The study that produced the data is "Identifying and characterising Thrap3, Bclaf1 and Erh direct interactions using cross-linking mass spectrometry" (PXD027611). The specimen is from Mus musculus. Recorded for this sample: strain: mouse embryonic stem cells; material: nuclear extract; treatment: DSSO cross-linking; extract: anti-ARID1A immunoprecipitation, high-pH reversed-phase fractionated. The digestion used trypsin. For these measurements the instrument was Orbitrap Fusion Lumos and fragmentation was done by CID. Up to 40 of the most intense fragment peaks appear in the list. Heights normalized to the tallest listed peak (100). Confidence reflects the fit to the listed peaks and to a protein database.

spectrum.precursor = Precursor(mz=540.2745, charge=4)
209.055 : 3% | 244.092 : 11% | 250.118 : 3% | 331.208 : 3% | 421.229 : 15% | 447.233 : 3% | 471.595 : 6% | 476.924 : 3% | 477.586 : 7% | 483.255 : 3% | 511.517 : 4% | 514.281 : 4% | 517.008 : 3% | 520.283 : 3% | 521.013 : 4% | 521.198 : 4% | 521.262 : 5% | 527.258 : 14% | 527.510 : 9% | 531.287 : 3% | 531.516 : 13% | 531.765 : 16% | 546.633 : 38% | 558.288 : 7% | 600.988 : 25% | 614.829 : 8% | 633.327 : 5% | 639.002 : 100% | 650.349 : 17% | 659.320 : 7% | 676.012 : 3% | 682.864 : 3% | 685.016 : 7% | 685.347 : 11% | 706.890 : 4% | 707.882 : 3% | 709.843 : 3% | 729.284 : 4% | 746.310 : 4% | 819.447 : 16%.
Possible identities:
1. DQNYPGAIAIHHPNVAEK[Formyl]R (fairly confident)
Modified residues: formylation on K18; Formula: C94H144N30O29; Monoisotopic mass: 2157.0715 Da; Bond coverage: 12 of 18; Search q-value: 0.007; Protein match: Protease 1 (P15636); Protein positions: 343-361; Species: Achromobacter lyticus; Neutral mass: 2157.069 Da; Stretches of unproven order: G6-A7, P13-V15, A16-E17, K18-R19
Interpreted peaks:
m/z 639.00: y17+++
m/z 546.63: y15+++
m/z 600.99: y16+++
m/z 650.35: y11++
m/z 819.45: y15++
m/z 421.23: y7++
m/z 244.09: b2+
m/z 614.83: y10++
m/z 659.32: b12++
m/z 558.29: y9++
m/z 471.60: y12+++
m/z 706.89: y12++
m/z 746.31: b7+
m/z 514.28: y14+++
m/z 521.20: b4+
m/z 729.28: b7-NH3+
m/z 511.52: y18++++
m/z 531.29: y4+
m/z 331.21: y2+